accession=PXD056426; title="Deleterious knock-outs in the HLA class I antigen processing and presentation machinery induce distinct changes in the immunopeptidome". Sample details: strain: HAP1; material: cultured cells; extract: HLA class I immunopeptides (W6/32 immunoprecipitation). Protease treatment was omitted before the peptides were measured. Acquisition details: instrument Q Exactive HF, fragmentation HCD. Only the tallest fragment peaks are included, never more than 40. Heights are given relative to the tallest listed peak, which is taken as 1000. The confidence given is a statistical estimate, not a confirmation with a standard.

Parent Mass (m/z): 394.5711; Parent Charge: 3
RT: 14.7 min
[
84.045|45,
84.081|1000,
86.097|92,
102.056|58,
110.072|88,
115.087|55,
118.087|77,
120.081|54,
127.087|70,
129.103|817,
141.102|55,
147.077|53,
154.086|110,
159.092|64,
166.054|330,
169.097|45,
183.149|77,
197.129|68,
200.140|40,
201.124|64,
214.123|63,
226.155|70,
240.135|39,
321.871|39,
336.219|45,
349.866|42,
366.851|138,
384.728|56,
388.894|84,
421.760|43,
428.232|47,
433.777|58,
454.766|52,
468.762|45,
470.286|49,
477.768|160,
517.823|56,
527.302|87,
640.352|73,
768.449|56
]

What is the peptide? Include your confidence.
KVWKQRTHV
Confidence: 99%

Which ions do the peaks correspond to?
84.045 = Q-NH3 immonium, 84.081 = K-NH3 immonium, 110.072 = H immonium, 118.087 = y1, 159.092 = W immonium, 384.728 = y6++, 388.894 = precursor-NH3+++, 468.762 = y7-H2O++, 477.768 = y7++, 527.302 = y8++, 640.352 = y5, 768.449 = y6